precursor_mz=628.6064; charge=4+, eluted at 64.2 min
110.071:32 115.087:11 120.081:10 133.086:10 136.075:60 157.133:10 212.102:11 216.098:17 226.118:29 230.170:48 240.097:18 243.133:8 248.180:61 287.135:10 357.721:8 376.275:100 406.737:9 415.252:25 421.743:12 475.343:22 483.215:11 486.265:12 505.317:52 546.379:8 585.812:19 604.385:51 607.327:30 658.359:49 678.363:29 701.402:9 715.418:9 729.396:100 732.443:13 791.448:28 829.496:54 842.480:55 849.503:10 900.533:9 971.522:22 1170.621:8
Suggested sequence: (+229.16)-LEGEALEQAIISQAPQVEK(+229.16) (prob. 99%)
Chemical formula: C105[13C]8H189N25[15N]2O36
Intensity explained: 63%
Backbone bonds with an ion: 11 of 18
Protein match: Tyrosine-protein kinase ZAP-70 (ZAP70, P43403)
Location: 133-151
Neutral mass: 2510.396 Da
Order taken from the database: L1-E4, Q8-A9, I10-Q13
Explained peaks: y1 376.275, y2 505.317, y3 604.385, y4 732.443, y5 829.496, y5 2+ 415.252, y6 900.533, b4 658.359, b5 729.396, b6 842.480, b7 971.522, b9 1170.621, y4-NH3 715.418, y4-H2O 2+ 357.721, y5-NH3 2+ 406.737, a5 701.402, int. SQ 216.098, int. PQ 226.118, int. LE 243.133, int. SQA 287.135, cleaved tag 230.170
Probable second peptide in the scan: (+229.16)-VYDALYQTITHGAPNYVK(+229.16), charge 4, m/z 628.60; its peaks: y2 475.343, b3 607.327, b4 678.363, b5 791.448, y5 849.503

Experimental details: Digestion protease: trypsin.